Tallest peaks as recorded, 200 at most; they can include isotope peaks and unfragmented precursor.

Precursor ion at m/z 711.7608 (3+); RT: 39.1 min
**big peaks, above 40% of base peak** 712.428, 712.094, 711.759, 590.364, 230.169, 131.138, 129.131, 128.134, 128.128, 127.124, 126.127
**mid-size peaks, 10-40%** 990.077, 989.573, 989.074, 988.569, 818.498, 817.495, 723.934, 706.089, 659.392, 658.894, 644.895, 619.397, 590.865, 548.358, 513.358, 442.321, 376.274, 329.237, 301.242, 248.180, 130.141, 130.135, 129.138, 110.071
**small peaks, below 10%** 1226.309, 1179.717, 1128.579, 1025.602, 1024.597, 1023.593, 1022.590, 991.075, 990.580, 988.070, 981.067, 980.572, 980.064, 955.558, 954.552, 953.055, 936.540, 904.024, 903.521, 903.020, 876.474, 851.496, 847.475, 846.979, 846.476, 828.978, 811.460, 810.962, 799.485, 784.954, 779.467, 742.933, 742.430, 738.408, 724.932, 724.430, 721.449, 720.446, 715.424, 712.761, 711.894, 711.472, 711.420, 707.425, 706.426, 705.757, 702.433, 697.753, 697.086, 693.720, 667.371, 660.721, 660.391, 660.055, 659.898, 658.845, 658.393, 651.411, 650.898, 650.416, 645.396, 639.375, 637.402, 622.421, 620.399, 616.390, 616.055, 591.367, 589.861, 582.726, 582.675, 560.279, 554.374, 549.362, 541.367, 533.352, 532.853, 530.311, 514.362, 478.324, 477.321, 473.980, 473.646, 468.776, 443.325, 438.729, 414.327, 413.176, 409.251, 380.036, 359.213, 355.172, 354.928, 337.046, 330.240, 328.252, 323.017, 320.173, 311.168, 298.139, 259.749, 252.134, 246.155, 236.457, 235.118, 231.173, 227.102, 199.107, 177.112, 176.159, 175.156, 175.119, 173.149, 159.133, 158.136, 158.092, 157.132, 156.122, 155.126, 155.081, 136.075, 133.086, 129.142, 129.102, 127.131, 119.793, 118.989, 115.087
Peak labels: 110.07 immonium H, 126.13 reporter ion, 127.12 reporter ion, 127.13 reporter ion, 128.13 reporter ion, 128.13 reporter ion, 129.13 reporter ion, 129.14 reporter ion, 129.14 reporter ion, 130.14 reporter ion, 130.14 reporter ion, 131.14 reporter ion, 199.11 internal PT, 230.17 intact tag, 231.17 intact tag 13C, 235.12 internal HP, 301.24 a1, 329.24 b1, 330.24 b1 13C, 376.27 y1, 409.25 y6++, 414.33 a2, 442.32 b2, 443.33 b2 13C, 468.78 y7-H2O++, 477.32 y2, 478.32 y2 13C, 513.36 b3, 514.36 b3 13C, 530.31 internal GK(+229.16)D, 532.85 b6++, 533.35 b6++ 13C, 548.36 y3, 549.36 y3 13C, 590.36 b7++, 590.87 b7++ 13C, 591.37 b7++ 13C2, 619.40 y4, 620.40 y4 13C, 622.42 a4, 650.42 b4, 658.89 b8++, 659.39 b8++ 13C, 659.90 b8++ 13C2, 667.37 internal HGK(+229.16)D, 702.43 y5-H2O, 705.76 p-H2O+++, 706.09 p-NH3+++, 706.43 p-NH3+++ 13C, 711.76 p+++, 712.09 p+++ 13C, 712.43 p+++ 13C2, 712.76 p+++ 13C3, 720.45 y5, 721.45 y5 13C, 742.43 y10++, 742.93 y10++ 13C, 784.95 b11-NH3++, 799.49 y6-H2O, 810.96 y11++, 811.46 y11++ 13C, 817.50 y6, 818.50 y6 13C, 828.98 b12++, 846.48 y12++, 846.98 y12++ 13C, 847.48 y12++ 13C2, 903.02 y13++, 903.52 y13++ 13C, 904.02 y13++ 13C2, 936.54 y7-H2O, 954.55 y7, 955.56 y7 13C, 1179.72 b7
Proposed peptides:
1. (+229.16)-VIAHGK(+229.16)DHPTAATK(+229.16)	almost certain, 99%
Modified residues: a TMT 6/10/11-plex tag on the N-terminus, a TMT 6/10/11-plex tag on K6 and a TMT 6/10/11-plex tag on K14 | Molecular formula: C87[13C]12H164N23[15N]3O25 | Cleavages seen: 12 of 13

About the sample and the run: Taxon: Mus musculus. Proteolysis was carried out with trypsin. Instrument: Q Exactive Plus; fragmentation: HCD.